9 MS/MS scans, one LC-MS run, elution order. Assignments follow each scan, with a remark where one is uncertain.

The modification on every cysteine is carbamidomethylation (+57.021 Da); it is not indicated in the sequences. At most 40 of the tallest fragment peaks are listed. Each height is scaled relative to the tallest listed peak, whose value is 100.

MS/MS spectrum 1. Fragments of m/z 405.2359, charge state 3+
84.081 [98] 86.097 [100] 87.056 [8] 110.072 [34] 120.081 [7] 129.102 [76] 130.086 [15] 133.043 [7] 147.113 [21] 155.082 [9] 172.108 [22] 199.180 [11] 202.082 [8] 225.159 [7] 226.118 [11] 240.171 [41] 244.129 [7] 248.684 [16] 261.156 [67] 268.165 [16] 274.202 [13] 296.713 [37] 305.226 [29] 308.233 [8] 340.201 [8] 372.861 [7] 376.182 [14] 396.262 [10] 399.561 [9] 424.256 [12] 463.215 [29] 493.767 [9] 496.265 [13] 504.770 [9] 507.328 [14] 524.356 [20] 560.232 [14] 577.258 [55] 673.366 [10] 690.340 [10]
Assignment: KKPGLLNSN(deam)NK
Assignment confidence: 98%
Molecular formula: C52H92N16O17
Peaks accounted for: 84.081 (immonium K-NH3), 86.097 (immonium L/I), 87.056 (immonium N), 129.102 (b2++), 130.086 (y1-NH3+), 147.113 (y1+), 155.082 (int(PG)), 202.082 (int(NS)), 240.171 (b2-NH3+), 244.129 (y2-NH3+), 261.156 (y2+), 268.165 (int(PGL)), 376.182 (y3+), 396.262 (int(KPGL)), 399.561 (precursor-NH3+++), 463.215 (y4+), 507.328 (b5-NH3+), 524.356 (b5+), 560.232 (y5-NH3+), 577.258 (y5+), 690.340 (y6+)

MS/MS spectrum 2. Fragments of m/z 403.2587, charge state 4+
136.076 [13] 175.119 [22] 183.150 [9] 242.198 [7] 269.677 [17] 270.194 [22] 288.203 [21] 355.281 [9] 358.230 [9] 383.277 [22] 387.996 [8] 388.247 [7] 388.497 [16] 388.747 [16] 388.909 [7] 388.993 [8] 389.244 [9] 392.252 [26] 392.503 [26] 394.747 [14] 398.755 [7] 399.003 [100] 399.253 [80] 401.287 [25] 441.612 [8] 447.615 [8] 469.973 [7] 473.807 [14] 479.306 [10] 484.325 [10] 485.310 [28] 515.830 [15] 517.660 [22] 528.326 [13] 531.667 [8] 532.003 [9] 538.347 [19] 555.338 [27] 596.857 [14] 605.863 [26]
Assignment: RLITYRLRHLLR
Assignment confidence: 99%
Molecular formula: C73H128N26O15
Peaks accounted for: 136.076 (immonium Y), 175.119 (y1+), 242.198 (a2+), 269.677 (y4++), 270.194 (b2+), 288.203 (y2+), 355.281 (a3+), 358.230 (b8+++), 383.277 (b3+), 398.755 (precursor-H2O++++), 399.003 (precursor-NH3++++), 399.253 (precursor-NH3++++ iso1), 401.287 (y3+), 441.612 (b10+++), 447.615 (y10+++), 473.807 (y7-NH3++), 479.306 (b11+++), 484.325 (b4+), 485.310 (y11+++), 528.326 (b8-NH3++), 538.347 (y4+), 555.338 (y8-NH3++), 596.857 (b9-NH3++), 605.863 (y9-NH3++)

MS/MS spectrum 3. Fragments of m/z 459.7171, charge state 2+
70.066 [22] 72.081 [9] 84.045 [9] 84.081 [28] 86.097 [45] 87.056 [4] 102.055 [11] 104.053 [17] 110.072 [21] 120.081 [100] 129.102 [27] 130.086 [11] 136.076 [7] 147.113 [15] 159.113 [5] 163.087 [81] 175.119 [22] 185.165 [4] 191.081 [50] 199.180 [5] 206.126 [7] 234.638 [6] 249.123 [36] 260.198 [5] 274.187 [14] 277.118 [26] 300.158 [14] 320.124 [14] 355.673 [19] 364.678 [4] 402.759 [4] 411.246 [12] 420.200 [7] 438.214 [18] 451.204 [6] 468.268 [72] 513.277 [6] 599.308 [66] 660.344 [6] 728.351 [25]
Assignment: (carb)-FEMGHVR
Assignment confidence: 99%
Molecular formula: C39H59N13O11S
Peaks accounted for: 72.081 (immonium V), 84.045 (immonium E-H2O), 102.055 (immonium E), 104.053 (immonium M), 110.072 (immonium H), 120.081 (immonium F), 163.087 (a1+), 175.119 (y1+), 191.081 (b1+), 234.638 (y4++), 274.187 (y2+), 300.158 (y5++), 320.124 (b2+), 355.673 (y6-H2O++), 364.678 (y6++), 411.246 (y3+), 451.204 (precursor-NH3++), 468.268 (y4+), 599.308 (y5+), 728.351 (y6+)

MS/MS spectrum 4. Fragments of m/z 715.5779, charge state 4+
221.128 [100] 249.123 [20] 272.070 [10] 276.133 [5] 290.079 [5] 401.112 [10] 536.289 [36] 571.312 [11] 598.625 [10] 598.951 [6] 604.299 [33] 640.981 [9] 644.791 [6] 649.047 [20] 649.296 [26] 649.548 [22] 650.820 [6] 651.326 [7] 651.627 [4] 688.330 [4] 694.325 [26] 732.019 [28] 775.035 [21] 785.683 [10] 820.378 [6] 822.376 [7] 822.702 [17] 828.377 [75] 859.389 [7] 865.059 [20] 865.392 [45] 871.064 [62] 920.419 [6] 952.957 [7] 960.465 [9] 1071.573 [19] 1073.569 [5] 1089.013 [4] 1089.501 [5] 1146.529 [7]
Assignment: TFQCELCSYTCPRRSNLDRHMK
Assignment confidence: 90%
Molecular formula: C117H187N39O37S4
Peaks accounted for: 221.128 (a2+), 249.123 (b2+), 272.070 (int(CE-H2O)), 276.133 (int(FQ)), 290.079 (int(CE)), 571.312 (y4+), 640.981 (y15+++), 694.325 (y16+++), 732.019 (y17+++), 775.035 (y18+++), 828.377 (y19+++), 871.064 (y20+++), 1089.013 (y17-NH3++)

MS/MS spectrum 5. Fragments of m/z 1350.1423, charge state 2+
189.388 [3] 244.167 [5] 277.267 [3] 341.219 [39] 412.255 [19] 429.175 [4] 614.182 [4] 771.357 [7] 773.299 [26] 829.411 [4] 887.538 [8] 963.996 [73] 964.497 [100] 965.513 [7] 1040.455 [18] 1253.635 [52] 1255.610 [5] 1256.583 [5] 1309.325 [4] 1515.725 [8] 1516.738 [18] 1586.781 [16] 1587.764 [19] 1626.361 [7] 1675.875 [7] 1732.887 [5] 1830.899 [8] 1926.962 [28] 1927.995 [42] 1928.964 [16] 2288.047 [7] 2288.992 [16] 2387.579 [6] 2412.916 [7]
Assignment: DSAAGGQADPPGPPLLSKPGDEDDAPPK
Assignment confidence: 90%
Molecular formula: C115H179N31O44
Peaks accounted for: 244.167 (y2+), 341.219 (y3+), 412.255 (y4+), 771.357 (y7+), 773.299 (b9+), 829.411 (y16-H2O++), 963.996 (y19++), 964.497 (y19++ iso1), 1040.455 (y10+), 1675.875 (y16+), 1732.887 (y17+), 1926.962 (y19+), 1928.964 (b21+), 2288.047 (b24+)

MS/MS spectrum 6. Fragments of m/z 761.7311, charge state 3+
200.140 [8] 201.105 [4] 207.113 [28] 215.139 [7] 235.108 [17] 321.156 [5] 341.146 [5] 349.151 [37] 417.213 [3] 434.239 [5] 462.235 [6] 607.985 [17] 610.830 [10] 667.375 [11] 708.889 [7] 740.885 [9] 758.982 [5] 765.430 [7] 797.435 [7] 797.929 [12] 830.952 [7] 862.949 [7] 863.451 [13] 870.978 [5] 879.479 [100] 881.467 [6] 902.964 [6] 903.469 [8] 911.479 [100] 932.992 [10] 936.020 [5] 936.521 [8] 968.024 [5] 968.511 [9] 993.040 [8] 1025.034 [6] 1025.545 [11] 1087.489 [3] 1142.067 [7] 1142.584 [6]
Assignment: SFNLPMLM(ox)LGGGGYTIRNVAR
Assignment confidence: 90%
Molecular formula: C100H163N29O28S2
Peaks accounted for: 207.113 (a2+), 215.139 (int(TI)), 235.108 (b2+), 321.156 (a3+), 349.151 (b3+), 434.239 (a4+), 462.235 (b4+), 610.830 (y12++), 667.375 (y13++), 708.889 (y14-CH4SO++), 740.885 (y14++), 765.430 (y15-CH4SO++), 797.435 (y15++), 797.929 (y15++ iso1), 830.952 (y16-CH4SO++), 862.949 (y16++), 863.451 (y16++ iso1), 879.479 (y17-CH4SO++), 902.964 (y17-NH3++), 903.469 (y17-NH3++ iso1), 911.479 (y17++), 936.020 (y18-CH4SO++), 936.521 (y18-CH4SO++ iso1), 968.024 (y18++), 993.040 (y19-CH4SO++), 1025.034 (y19++)

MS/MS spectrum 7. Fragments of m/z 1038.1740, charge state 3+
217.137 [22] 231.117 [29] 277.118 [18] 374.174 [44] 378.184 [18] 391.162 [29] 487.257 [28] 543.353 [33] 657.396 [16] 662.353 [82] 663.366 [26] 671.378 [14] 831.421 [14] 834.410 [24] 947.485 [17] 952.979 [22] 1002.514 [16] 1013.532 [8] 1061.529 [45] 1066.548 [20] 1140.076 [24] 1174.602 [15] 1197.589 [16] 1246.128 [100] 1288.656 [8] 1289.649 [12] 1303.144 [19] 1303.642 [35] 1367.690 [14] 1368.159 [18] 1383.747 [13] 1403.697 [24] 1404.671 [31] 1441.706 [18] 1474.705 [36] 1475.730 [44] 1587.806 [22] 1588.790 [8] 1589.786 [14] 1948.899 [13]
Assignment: VMFENPDFQVDEESEEFRLLNPLVSK at M+1
Assignment confidence: 65%
Close rivals: VMFEN(deam)PDFQVDEESEEFRLLNPLVSK, 25%
The 1 Da shift has two readings: isotope or deamidation.
Peaks accounted for, taking the likeliest candidate: 231.117 (b2+), 378.184 (b3+), 391.162 (int(FEN)), 543.353 (y5+), 657.396 (y6+), 952.979 (y16++), 1002.514 (y17++), 1066.548 (y18++), 1140.076 (y19++), 1197.589 (y20++), 1246.128 (y21++), 1303.144 (y22++), 1303.642 (y22++ iso1), 1367.690 (y23++), 1474.705 (b25-NH3++)
Likely also present: MIELLADNINLGDPSSMLK [z=2] - 374.174 (b3+), 487.257 (b4+), 662.353 (y6+), 671.378 (b6+), 947.485 (y9+), 1013.532 (b9+), 1061.529 (y10+), 1288.656 (y12+), 1587.806 (y15+)

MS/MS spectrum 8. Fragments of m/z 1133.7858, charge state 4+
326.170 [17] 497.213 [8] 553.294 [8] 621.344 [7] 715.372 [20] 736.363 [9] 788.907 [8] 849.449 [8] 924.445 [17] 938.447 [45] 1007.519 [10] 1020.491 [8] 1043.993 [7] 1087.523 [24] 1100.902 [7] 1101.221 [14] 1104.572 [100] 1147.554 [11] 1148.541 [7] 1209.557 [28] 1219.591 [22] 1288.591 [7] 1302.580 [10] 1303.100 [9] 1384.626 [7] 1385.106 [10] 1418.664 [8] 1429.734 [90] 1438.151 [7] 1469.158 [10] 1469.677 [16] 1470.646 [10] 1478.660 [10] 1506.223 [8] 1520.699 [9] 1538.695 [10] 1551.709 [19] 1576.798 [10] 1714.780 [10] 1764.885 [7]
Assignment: QRNDVFYLQPERSCVPNSPMWYSTFPIDPGTLDTMLTR
Assignment confidence: 90%
Molecular formula: C201H303N53O61S3
Peaks accounted for: 326.170 (int(PID)), 497.213 (b4-NH3+), 621.344 (y5+), 715.372 (y13++), 736.363 (y6+), 788.907 (y14++), 849.449 (y7+), 938.447 (b15-NH3++), 1007.519 (y9+), 1043.993 (b17-NH3++), 1087.523 (b18-NH3++), 1104.572 (y10+), 1147.554 (b9-NH3+), 1219.591 (y11+), 1303.100 (b21++), 1384.626 (b22++), 1429.734 (y13+), 1469.677 (b24-H2O++), 1478.660 (b24++), 1576.798 (y14+), 1714.780 (b28++), 1764.885 (y16+)

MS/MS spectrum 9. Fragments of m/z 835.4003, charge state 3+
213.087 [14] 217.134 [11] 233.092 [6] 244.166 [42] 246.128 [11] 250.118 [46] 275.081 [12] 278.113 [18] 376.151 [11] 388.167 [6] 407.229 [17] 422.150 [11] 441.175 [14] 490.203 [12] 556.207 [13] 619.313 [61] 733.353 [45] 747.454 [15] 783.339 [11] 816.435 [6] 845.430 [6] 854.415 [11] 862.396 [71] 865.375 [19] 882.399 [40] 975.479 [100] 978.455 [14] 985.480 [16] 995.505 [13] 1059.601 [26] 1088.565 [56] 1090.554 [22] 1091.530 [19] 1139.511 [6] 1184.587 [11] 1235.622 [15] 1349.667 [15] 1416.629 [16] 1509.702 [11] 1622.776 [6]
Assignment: NYYDLNVLCNFLLENPDYPK
Assignment confidence: 99%
Molecular formula: C115H166N26O35S
Peaks accounted for: 213.087 (int(PD)), 244.166 (y2+), 250.118 (a2+), 275.081 (int(CN)), 278.113 (b2+), 376.151 (int(PDY)), 388.167 (int(LCN)), 407.229 (y3+), 422.150 (int(CNF)), 441.175 (b3+), 556.207 (b4+), 619.313 (y5+), 733.353 (y6+), 783.339 (b6+), 862.396 (y7+), 865.375 (b7-NH3+), 882.399 (b7+), 975.479 (y8+), 978.455 (b8-NH3+), 1088.565 (y9+), 1235.622 (y10+), 1349.667 (y11+), 1416.629 (b11+), 1509.702 (y12+), 1622.776 (y13+)

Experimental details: The sample was obtained from Homo sapiens. The sample: strain: U2OS; treatment: hydroxyurea; time: 24 h; extract: His10-SUMO-2 conjugate purification (denaturing). The protein sample was treated with trypsin for digestion. Fragment ions were generated by HCD.